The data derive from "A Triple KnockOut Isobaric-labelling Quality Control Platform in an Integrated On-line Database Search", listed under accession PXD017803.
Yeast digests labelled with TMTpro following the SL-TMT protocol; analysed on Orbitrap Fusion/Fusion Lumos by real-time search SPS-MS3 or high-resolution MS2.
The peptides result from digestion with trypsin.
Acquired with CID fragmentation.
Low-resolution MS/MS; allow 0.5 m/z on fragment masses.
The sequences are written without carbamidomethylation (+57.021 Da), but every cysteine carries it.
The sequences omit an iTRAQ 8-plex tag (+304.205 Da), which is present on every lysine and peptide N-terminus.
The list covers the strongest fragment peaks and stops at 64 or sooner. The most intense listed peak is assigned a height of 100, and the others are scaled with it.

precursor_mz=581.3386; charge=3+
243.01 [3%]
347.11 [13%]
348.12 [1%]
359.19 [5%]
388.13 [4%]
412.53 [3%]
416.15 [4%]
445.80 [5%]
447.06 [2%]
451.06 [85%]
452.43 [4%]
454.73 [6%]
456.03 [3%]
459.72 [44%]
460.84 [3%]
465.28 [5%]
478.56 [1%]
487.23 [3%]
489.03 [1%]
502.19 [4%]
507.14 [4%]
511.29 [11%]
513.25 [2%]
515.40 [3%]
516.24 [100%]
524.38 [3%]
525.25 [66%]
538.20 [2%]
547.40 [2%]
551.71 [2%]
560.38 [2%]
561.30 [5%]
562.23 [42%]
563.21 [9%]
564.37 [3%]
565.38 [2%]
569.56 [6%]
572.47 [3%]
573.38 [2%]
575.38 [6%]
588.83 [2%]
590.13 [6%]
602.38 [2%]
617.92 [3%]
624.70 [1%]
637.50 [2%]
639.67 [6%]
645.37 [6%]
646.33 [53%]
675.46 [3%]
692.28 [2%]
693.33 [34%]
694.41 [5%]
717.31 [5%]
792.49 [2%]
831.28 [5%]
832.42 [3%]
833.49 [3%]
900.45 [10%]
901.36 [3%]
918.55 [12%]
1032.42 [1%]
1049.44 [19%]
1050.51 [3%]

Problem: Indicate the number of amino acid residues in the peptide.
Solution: Residues: 10.

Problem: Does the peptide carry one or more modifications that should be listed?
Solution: None.

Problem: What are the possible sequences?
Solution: LEAVNSMIEK
Confidence in the match: very strong, 99%

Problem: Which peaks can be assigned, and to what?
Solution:
451.06: y1
693.33: y3
347.11: y3++
717.31: b4
831.28: b5
416.15: b5++
918.55: b6
459.72: b6++
1049.44: b7
525.25: b7++
646.33: b9++
900.45: b6-H2O
516.24: b7-H2O++
694.41: y3 M+1
832.42: b5 M+1
901.36: b6-H2O M+1
1050.51: b7 M+1